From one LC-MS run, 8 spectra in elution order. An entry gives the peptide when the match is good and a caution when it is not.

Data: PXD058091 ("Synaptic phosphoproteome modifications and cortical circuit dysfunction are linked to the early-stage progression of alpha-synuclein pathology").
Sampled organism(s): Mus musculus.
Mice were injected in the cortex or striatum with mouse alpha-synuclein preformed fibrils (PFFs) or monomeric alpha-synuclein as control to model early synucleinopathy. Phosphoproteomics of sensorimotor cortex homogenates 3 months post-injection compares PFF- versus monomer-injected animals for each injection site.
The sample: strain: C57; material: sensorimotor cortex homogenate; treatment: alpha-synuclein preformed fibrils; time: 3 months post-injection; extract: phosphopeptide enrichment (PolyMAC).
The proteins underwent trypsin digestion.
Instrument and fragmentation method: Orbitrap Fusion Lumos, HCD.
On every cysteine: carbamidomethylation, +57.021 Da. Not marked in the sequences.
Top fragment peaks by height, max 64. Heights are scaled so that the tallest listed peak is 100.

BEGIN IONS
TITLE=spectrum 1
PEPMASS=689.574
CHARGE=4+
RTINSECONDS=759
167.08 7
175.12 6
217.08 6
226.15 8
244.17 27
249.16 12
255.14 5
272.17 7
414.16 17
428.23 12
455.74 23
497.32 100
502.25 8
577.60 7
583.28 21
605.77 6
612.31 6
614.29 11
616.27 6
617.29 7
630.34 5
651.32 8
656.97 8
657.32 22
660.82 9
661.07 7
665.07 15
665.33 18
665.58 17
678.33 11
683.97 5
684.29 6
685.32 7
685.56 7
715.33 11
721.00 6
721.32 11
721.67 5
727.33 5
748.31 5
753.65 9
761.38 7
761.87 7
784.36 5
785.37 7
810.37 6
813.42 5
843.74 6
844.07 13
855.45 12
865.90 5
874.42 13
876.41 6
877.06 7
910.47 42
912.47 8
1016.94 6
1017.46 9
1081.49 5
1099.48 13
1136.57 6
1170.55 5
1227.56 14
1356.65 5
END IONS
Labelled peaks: 175.12 y1 +R; 272.17 y2 +P; 497.32 y4 +PK; 249.16 y4(2+); 813.42 y8; 910.47 y9 +P; 455.74 y9(2+); 1136.57 y11 +PE; 876.41 y25(3+); 912.47 b9; 1227.56 b12 +EAD; 614.29 b12(2+); 678.33 b13(2+) +K; 810.37 b15(2+) +PS(ph); 715.33 b21(3+); 753.65 b22(3+) +D; 255.14 y2-NH3; 612.31 b6-NH3; 605.77 b12-NH3(2+); 761.38 b15-H3PO4(2+); 874.42 b17-H3PO4(2+); 665.07 precursor-H3PO4(4+); 685.32 precursor-NH3(4+); 226.15 internal KP; 414.16 internal PGSGD; 665.33 precursor-H3PO4(4+) isotope; 665.58 precursor-H3PO4(4+) 2nd isotope
Ranked matches: {"KGASREPGEEADKPS(ph)PEPGSGDPKPR": "90%"}
Calculated mass: 2754.2610 Da; From protein: Opioid growth factor receptor-like protein 1 (Ogfrl1, Q8VE52); Species: Mus musculus

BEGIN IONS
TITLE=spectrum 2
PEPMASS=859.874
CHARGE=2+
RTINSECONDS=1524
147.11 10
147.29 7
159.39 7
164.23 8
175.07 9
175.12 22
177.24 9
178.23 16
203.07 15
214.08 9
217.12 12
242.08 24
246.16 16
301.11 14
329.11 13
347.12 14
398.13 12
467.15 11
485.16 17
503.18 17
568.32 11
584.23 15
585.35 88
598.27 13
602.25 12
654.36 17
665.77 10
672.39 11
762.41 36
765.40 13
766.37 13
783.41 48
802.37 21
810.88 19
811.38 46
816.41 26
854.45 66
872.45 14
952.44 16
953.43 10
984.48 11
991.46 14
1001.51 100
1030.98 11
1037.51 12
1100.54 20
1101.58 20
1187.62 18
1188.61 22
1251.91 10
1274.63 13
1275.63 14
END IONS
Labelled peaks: 175.12 y1 +R; 246.16 y2 +A; 585.35 y6; 802.37 y16(2+); 203.07 b2 +DS; 347.12 b4 +GS; 568.32 y6-NH3; 654.36 y7-H3PO4; 783.41 y8-H3PO4; 854.45 y9-H3PO4; 1001.51 y10-H3PO4; 1187.62 y12-H3PO4; 242.08 b3-H2O; 329.11 b4-H2O; 503.18 b6-H2O; 602.25 b7-H2O; 175.07 a2; 810.88 precursor-H3PO4(2+)
Ranked matches: {"DSGSSSVFAES(ph)PGGKAR": "99%"}
Calculated mass: 1717.7309 Da; From protein: SRC kinase signaling inhibitor 1 (Srcin1, Q9QWI6); Species: Mus musculus

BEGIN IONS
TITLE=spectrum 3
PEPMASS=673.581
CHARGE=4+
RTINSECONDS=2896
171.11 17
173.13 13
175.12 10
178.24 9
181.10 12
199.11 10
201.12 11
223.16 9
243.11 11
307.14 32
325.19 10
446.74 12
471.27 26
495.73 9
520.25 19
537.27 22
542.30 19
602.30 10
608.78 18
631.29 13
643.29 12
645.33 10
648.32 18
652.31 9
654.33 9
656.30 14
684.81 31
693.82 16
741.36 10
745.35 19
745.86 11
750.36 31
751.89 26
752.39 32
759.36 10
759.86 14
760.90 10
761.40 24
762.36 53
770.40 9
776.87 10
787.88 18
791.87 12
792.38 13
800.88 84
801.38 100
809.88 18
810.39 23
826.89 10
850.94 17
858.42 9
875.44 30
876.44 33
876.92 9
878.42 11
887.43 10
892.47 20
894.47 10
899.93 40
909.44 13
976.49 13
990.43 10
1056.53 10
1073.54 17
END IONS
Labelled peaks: 307.14 y2 +CK; 520.25 y4 +NV; 648.32 y5 +Q; 762.36 y6 +N; 875.44 y7 +L; 976.49 y8 +T; 1073.54 y9 +P; 537.27 y9(2+); 495.73 b9(2+); 608.78 b11(2+) +PE; 759.36 b14(2+) +STL; 809.88 b15(2+) +T; 858.42 b16(2+) +P; 631.29 y5-NH3; 1056.53 y9-NH3; 892.47 b9-H3PO4; 446.74 b9-H3PO4(2+); 643.29 b12-H2O(2+); 693.82 b13-H2O(2+); 750.36 b14-H2O(2+); 760.90 b15-H3PO4(2+); 800.88 b15-H2O(2+); 801.38 b15-NH3(2+); 899.93 b17-H2O(2+); 171.11 internal TP-CO; 181.10 internal TP-H2O; 199.11 internal TP; 243.11 internal NQ; 759.86 b14(2+) isotope; 810.39 b15(2+) isotope; 876.44 y7 isotope
Ranked matches: {"GGPALDRRS(ph)PESTLTPTLNQNVCK": "90%"}
Calculated mass: 2690.2847 Da; From protein: Ras association domain-containing protein 5 (Rassf5, Q5EBH1); Species: Mus musculus

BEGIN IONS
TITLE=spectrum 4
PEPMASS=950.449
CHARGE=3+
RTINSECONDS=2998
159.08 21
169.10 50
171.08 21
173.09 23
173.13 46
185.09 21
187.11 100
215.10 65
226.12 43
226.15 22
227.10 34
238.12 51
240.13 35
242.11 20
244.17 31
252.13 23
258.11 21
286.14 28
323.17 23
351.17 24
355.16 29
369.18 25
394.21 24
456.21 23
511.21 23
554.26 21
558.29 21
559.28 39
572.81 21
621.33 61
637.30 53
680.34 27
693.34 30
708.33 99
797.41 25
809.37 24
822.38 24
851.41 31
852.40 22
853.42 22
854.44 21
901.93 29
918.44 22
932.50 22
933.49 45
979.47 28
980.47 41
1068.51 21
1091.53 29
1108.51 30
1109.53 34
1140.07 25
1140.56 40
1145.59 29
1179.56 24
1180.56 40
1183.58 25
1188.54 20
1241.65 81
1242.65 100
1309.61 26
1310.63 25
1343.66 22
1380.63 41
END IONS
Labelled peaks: 932.50 y8; 1241.65 y11 +PPD; 621.33 y11(2+); 215.10 b2 +DV; 286.14 b3 +A; 1179.56 y21-H2O(2+); 1309.61 y24-NH3(2+); 369.18 b4-H2O; 456.21 b5-H2O; 187.11 a2; 1242.65 y11 isotope
Ranked matches: {"DVATSPIS(ph)PTENNTTPPDALTRNTEK": "25%", "DVATSPISPTENNTT(ph)PPDALTRNTEK": "15%", "DVATS(ph)PISPTENNTTPPDALTRNTEK": "10%", "something unlisted": "50%"}

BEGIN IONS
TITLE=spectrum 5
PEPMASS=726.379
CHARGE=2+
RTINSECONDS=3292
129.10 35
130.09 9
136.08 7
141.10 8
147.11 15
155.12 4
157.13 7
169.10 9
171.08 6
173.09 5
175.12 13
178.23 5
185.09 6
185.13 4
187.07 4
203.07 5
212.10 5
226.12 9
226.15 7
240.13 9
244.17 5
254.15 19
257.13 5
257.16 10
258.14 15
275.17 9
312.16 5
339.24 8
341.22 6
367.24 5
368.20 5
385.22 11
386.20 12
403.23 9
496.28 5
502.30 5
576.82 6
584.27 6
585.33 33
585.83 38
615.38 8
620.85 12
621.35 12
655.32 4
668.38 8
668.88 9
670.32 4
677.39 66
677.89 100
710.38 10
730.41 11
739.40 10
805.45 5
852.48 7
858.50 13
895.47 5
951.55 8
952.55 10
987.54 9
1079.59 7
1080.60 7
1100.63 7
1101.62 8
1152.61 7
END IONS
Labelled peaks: 147.11 y1 +K; 275.17 y2 +Q; 403.23 y3 +Q; 502.30 y4 +V; 615.38 y5 +L; 730.41 y6 +D; 858.50 y7 +K; 987.54 y8 +E; 1100.63 y9 +L; 185.13 b2 +LA; 129.10 y1-H2O; 130.09 y1-NH3; 257.16 y2-H2O; 258.14 y2-NH3; 385.22 y3-H2O; 386.20 y3-NH3; 585.33 y10-H3PO4(2+); 620.85 y11-H3PO4(2+); 254.15 b3-H3PO4; 367.24 b4-H3PO4; 496.28 b5-H3PO4; 739.40 b7-H3PO4; 852.48 b8-H3PO4; 951.55 b9-H3PO4; 157.13 a2; 677.39 precursor-H3PO4(2+); 341.22 internal LVQ; 585.83 y10-H3PO4(2+) isotope; 621.35 y11-H3PO4(2+) isotope; 677.89 precursor-H3PO4(2+) isotope; 1101.62 y9 isotope
Ranked matches: {"LAS(ph)LEKDLVQQK": "99%"}
Calculated mass: 1450.7433 Da; From protein: Kinesin-like protein KIF16B (Kif16b, B1AVY7); Species: Mus musculus

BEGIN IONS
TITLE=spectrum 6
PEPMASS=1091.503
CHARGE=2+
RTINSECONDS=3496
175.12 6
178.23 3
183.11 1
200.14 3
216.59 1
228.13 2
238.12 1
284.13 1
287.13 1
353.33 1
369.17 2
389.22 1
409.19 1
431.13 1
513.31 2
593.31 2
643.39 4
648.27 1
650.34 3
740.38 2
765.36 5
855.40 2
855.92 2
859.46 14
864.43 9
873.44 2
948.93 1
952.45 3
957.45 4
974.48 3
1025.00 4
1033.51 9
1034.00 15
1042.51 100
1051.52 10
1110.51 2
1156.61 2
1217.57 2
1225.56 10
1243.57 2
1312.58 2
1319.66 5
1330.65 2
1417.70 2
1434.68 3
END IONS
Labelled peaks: 175.12 y1 +R; 643.39 y5; 859.46 y7 +SE; 974.48 y8 +D; 228.13 b3 +GLG; 650.34 b6 +EHR; 765.36 b7 +D; 957.45 y8-NH3; 1156.61 y10-H3PO4; 1319.66 y11-H3PO4; 1434.68 y12-H3PO4; 864.43 y14-H3PO4(2+); 1110.51 b10-H3PO4; 1225.56 b11-H3PO4; 1312.58 b12-H3PO4; 200.14 a3; 1042.51 precursor-H3PO4(2+); 409.19 internal HRD
Ranked matches: {"GLGEHRDYLS(ph)DSELNQLR": "99%"}
Calculated mass: 2180.9852 Da; From protein: Protein bassoon (Bsn, O88737); Species: Mus musculus

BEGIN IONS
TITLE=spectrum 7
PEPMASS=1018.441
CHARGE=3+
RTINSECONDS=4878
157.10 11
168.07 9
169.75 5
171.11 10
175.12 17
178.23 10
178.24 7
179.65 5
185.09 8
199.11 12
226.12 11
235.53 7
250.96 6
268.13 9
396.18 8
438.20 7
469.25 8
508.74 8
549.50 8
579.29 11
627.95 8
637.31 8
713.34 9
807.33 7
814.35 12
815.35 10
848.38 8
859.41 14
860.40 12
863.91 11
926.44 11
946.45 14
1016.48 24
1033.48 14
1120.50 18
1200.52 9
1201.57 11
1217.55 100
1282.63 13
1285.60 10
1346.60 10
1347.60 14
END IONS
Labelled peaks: 175.12 y1 +R; 469.25 y3 +FF; 859.41 y7; 946.45 y8 +S; 1033.48 y9 +S; 1120.50 y10 +S; 1217.55 y11 +P; 1346.60 y12 +E; 1200.52 y11-NH3; 814.35 b9-H2O; 157.10 internal PS-CO; 171.11 internal IG; 185.09 internal PS; 199.11 internal TP; 1347.60 y12 isotope
Ranked matches: {"AIGSGESETPPST(ph)PTSQEPSSSGGFEFFR": "25%", "AIGSGESET(ph)PPSTPTSQEPSSSGGFEFFR": "20%", "AIGSGESETPPS(ph)TPTSQEPSSSGGFEFFR": "10%", "AIGSGESETPPSTPTS(ph)QEPSSSGGFEFFR": "10%", "something unlisted": "35%"}

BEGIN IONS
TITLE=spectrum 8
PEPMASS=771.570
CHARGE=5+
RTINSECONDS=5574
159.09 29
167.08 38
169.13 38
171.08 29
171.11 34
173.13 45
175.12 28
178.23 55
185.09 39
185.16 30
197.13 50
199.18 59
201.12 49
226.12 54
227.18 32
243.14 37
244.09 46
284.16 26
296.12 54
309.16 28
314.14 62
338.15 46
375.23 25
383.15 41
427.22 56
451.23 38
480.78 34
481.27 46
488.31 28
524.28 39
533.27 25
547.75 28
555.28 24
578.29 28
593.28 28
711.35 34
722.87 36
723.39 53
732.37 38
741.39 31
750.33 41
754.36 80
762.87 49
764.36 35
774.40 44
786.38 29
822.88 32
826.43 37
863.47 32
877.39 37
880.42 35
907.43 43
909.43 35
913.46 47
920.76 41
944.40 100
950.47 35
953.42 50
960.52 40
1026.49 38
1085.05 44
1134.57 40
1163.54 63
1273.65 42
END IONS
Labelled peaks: 375.23 y3 +IDK; 488.31 y4 +I; 863.47 y7 +FEV; 960.52 y8 +P; 480.78 y8(2+); 524.28 y9(2+) +S; 1273.65 y11 +PE; 578.29 y15(3+); 338.15 b3 +AEH; 451.23 b4 +I; 226.12 b4(2+); 1085.05 y20-NH3(2+); 944.40 b8-H3PO4; 296.12 internal PSE-H2O; 314.14 internal PSE; 427.22 internal PSEL
Ranked matches: {"AEHICTYS(ph)LSPSELPVASVEKDSPESPFEVIIDK": "25%", "AEHICTYSLS(ph)PSELPVASVEKDSPESPFEVIIDK": "25%", "AEHICTY(ph)SLSPSELPVASVEKDSPESPFEVIIDK": "20%", "AEHICT(ph)YSLSPSELPVASVEKDSPESPFEVIIDK": "15%"}
From protein: Reticulon-3 (Rtn3, Q9ES97); Species: Mus musculus